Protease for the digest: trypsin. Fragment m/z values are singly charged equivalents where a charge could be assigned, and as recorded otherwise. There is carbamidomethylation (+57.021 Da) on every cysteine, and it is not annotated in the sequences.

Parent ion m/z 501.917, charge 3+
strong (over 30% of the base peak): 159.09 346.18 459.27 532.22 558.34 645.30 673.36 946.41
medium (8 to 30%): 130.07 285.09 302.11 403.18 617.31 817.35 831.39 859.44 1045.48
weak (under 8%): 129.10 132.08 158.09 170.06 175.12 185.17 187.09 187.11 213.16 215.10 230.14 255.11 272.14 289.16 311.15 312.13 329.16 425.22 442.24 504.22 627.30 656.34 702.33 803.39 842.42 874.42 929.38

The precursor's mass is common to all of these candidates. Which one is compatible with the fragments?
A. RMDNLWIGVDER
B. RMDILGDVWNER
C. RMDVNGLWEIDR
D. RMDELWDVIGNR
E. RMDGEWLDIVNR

Answer: D (RMDELWDVIGNR). Ion matches (b and y): 2 for A, 2 for B, 2 for C, 14 for D and 3 for E.

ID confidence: 99%
Annotation: 158.09 is y(1)-NH3, 159.09 is imm(W), 175.12 is y(1), 185.17 is internal VI-CO, 187.11 is internal DV-CO, 213.16 is internal VI, 215.10 is internal DV, 230.14 is y(4)^2+, 272.14 is y(2)-NH3, 289.16 is y(2), 302.11 is internal WD, 329.16 is y(3)-NH3, 346.18 is y(3), 403.18 is b(3), 442.24 is y(4)-NH3, 459.27 is y(4), 504.22 is a(4), 532.22 is b(4), 558.34 is y(5), 617.31 is a(5), 627.30 is b(5)-H2O, 645.30 is b(5), 673.36 is y(6), 803.39 is a(6), 831.39 is b(6), 842.42 is y(7)-NH3, 859.44 is y(7), 929.38 is b(7)-NH3, 946.41 is b(7), 1045.48 is b(8)